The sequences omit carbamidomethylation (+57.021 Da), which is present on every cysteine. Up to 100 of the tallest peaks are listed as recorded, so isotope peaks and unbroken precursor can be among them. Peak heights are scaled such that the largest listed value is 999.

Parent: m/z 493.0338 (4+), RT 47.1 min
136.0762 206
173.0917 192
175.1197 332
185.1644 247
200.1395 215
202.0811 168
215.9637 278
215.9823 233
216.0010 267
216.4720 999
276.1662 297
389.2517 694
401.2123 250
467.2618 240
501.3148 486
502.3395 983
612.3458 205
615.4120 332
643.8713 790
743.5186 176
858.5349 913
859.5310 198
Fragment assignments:
- y4, 502.3395
- y7, 858.5349
- y11++, 643.8713
- y3, 389.2517
- y1, 175.1197
- y5, 615.4120
- y2, 276.1662
- b4-NH3, 467.2618
- b5, 612.3458
- y7 13C, 859.5310
- y6, 743.5186
- SN internal, 202.0811
Assignment: KQLNQASNNIDKLLITR
P(correct): 99%
Competing matches: -
Modifications: none | Elemental formula: C84H149N27O27 | Error: -2.8 ppm | Explained intensity: 61% | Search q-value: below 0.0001 | From protein: DNA recombination protein RmuC (rmuC, A0AAX1K0M4) | Position in protein: 372-388 | Organism: Streptococcus mutans | Precursor neutral mass: 1968.106 Da

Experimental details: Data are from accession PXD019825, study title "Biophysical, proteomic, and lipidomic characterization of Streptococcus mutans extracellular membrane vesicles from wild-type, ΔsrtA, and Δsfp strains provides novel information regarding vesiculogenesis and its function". Organism of origin: Streptococcus mutans serotype C. Sample details: material: cytoplasmic membrane; medium: Terleckyj defined medium; genotype: srtA deletion. Peptides were generated by digestion with trypsin. The instrument used was Q Exactive HF.